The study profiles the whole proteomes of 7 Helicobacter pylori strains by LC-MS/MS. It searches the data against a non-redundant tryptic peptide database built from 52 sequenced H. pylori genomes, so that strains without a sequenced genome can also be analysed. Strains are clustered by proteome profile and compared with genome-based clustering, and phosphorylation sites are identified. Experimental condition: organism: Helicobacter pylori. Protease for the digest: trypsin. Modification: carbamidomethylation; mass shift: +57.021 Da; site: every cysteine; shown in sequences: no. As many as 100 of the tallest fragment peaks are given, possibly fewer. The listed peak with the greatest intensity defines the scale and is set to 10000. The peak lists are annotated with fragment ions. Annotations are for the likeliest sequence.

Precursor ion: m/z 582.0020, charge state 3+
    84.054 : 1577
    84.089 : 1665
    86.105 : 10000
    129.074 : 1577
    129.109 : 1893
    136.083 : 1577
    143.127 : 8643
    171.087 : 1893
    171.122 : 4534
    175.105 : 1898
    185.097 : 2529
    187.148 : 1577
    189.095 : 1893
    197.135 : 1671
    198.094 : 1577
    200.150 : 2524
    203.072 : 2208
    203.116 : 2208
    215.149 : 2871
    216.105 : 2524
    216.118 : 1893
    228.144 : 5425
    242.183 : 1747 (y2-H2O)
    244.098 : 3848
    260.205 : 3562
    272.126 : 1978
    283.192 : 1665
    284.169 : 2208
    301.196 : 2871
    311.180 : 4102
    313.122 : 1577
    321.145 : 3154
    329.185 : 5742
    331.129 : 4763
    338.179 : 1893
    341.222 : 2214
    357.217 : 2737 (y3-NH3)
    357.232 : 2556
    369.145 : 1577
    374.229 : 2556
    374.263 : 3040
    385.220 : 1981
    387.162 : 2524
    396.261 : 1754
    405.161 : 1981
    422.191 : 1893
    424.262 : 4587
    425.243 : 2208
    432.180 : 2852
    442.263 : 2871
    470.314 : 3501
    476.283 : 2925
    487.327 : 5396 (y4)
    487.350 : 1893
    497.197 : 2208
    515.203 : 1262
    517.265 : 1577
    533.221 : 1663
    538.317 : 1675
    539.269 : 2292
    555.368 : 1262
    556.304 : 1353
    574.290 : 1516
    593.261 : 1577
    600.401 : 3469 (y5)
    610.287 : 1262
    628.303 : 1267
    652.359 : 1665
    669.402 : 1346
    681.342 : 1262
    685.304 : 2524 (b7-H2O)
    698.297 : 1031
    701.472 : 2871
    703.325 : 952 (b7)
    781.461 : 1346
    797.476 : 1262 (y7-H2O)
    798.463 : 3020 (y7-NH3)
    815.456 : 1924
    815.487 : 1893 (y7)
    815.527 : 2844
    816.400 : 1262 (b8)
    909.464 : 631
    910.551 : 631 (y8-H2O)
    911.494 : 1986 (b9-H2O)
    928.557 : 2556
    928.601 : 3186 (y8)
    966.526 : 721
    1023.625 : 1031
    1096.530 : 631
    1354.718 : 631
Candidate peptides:
- AVTTSDQILNTLLNLK - fairly confident, 90%
PTMs: none; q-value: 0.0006; Protein match: Flagellar hook protein FlgE (flgE, P50610); Location: 702-717; Precursor neutral mass: 1742.984 Da; Residues whose order the peaks leave open: A1-Q7, N10-T11, L13-K16